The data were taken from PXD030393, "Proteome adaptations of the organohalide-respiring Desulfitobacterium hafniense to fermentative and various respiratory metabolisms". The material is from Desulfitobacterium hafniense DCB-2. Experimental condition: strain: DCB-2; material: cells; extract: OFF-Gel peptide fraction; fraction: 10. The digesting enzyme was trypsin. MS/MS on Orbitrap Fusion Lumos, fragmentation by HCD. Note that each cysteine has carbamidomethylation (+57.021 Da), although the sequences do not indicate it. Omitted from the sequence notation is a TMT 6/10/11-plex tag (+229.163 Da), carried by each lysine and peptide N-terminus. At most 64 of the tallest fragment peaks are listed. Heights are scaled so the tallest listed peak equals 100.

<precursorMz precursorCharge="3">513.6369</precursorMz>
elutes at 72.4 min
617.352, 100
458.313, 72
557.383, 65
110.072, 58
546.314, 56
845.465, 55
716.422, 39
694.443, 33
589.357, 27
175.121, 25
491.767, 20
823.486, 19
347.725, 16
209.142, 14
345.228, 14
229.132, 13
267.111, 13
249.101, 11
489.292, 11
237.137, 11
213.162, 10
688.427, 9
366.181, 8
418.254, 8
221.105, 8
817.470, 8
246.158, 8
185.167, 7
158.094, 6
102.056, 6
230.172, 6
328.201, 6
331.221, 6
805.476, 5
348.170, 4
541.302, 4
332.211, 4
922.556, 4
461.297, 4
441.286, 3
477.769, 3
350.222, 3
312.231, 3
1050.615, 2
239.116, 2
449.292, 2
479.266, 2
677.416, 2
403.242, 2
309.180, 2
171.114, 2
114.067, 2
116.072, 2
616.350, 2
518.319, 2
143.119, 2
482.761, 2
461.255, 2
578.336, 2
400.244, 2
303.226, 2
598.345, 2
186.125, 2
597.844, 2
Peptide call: TSAGAVEHVLVAR, probability 99%
Molecular formula: C64[13C]4H116N19[15N]O20
Calculated monoisotopic mass: 1537.8779 Da
Precursor error: +7.1 ppm
Matched intensity: 97%
Protein: RNA methyltransferase, TrmH family, group 3 (Dhaf_0401, B8G1U5)
Location: 142-154
Ions assigned: 102.056 -> imm(E) | 110.072 -> imm(H) | 143.119 -> int. AV-CO | 158.094 -> y1-NH3 | 171.114 -> int. AV | 175.121 -> y1 | 185.167 -> int. VL-CO | 209.142 -> int. HV-CO | 213.162 -> int. VL | 229.132 -> y2-NH3 | 230.172 -> intact tag | 237.137 -> int. HV | 239.116 -> int. EH-CO | 246.158 -> y2 | 249.101 -> int. EH-H2O | 267.111 -> int. EH | 303.226 -> a1 | 312.231 -> int. VLV | 328.201 -> y3-NH3 | 331.221 -> b1 | 345.228 -> y3 | 347.725 -> y6++ | 348.170 -> int. VEH-H2O | 350.222 -> int. HVL | 366.181 -> int. VEH | 400.244 -> b2-H2O | 403.242 -> y7-H2O++ | 418.254 -> b2 | 441.286 -> y4-NH3 | 449.292 -> int. HVLV | 458.313 -> y4 | 461.297 -> a3 | 479.266 -> int. EHVL | 482.761 -> b8-H2O++ | 489.292 -> b3 | 491.767 -> b8++ | 518.319 -> a4 | 541.302 -> b9++ | 546.314 -> b4 | 557.383 -> y5 | 589.357 -> a5 | 597.844 -> b10++ | 598.345 -> b10++ iso1 | 617.352 -> b5 | 677.416 -> y6-NH3 | 688.427 -> a6 | 694.443 -> y6 | 716.422 -> b6 | 805.476 -> y7-H2O | 817.470 -> a7 | 823.486 -> y7 | 845.465 -> b7 | 922.556 -> y8 | 1050.615 -> y10